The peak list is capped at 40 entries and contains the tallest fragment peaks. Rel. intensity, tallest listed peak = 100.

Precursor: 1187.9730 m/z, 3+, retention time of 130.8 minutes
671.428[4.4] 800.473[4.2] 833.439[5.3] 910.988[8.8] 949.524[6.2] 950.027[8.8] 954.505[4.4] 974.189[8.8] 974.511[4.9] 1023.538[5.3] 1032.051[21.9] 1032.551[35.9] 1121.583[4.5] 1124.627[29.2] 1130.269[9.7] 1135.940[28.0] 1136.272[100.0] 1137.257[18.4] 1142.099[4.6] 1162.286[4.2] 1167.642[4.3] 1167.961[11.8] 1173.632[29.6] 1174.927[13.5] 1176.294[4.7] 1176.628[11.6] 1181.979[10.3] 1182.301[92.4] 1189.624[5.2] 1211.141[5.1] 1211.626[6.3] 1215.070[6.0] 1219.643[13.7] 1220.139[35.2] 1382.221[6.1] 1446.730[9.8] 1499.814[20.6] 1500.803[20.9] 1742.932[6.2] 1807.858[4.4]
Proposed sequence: VLTLSERPLDFLDLERPPTTPQNEEIRAVGR
Match confidence: toss-up, 60%
Lower-ranked matches: something unlisted (toss-up, 40%)
Ions assigned:
671.428[4.4](y6) 800.473[4.2](y7) 833.439[5.3](?) 910.988[8.8](y16++) 949.524[6.2](b16++) 950.027[8.8](b16++ M+1) 954.505[4.4](?) 974.189[8.8](?) 974.511[4.9](?) 1023.538[5.3](y18-NH3++) 1032.051[21.9](y18++) 1032.551[35.9](y18++ M+1) 1121.583[4.5](?) 1124.627[29.2](b10) 1130.269[9.7](?) 1135.940[28.0](?) 1136.272[100.0](?) 1137.257[18.4](?) 1142.099[4.6](?) 1162.286[4.2](?) 1167.642[4.3](?) 1167.961[11.8](?) 1173.632[29.6](?) 1174.927[13.5](?) 1176.294[4.7](?) 1176.628[11.6](?) 1181.979[10.3](?) 1182.301[92.4](p-NH3+++) 1189.624[5.2](?) 1211.141[5.1](?) 1211.626[6.3](?) 1215.070[6.0](?) 1219.643[13.7](y21++) 1220.139[35.2](y21++ M+1) 1382.221[6.1](y24++) 1446.730[9.8](?) 1499.814[20.6](b13) 1500.803[20.9](?) 1742.932[6.2](?) 1807.858[4.4](?)

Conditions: The study's record names Homo sapiens and Mus musculus. Cleaved with trypsin. MS instrument: Q Exactive.